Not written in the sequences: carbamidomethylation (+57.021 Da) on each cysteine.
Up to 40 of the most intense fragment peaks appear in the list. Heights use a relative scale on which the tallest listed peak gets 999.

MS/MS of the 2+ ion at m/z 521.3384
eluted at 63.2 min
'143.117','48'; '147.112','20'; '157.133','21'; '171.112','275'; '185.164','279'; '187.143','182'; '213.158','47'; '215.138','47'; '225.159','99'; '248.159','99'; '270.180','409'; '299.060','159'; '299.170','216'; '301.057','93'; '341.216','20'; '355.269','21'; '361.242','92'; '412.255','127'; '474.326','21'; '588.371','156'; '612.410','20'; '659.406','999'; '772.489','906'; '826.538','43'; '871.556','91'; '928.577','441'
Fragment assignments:
143.117	a_2
147.112	y_1
171.112	b_2
185.164	int. VI-CO
187.143	int. LT-CO
213.158	int. VI
215.138	int. LT
248.159	y_2
270.180	b_3
299.170	int. IAN
341.216	int. NLL
361.242	y_3
412.255	int. IANL
474.326	y_4
588.371	y_5
659.406	y_6
772.489	y_7
871.556	y_8
928.577	y_9
Sequence: LGVIANLLTK - 0.99
Calculated monoisotopic mass: 1040.6594 Da; Mass error: +2.7 ppm; Share of listed intensity explained: 91%; Observed mass: 1040.662 Da; Order not shown by the fragments: none

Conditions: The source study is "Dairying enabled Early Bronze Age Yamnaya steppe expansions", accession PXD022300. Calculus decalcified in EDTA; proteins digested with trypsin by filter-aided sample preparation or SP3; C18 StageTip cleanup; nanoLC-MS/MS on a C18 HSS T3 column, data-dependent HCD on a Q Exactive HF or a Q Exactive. Conditions of this sample: organism: Homo sapiens; material: dental calculus (ancient). Protein cleavage by trypsin. Analysis was carried out on Q Exactive HF.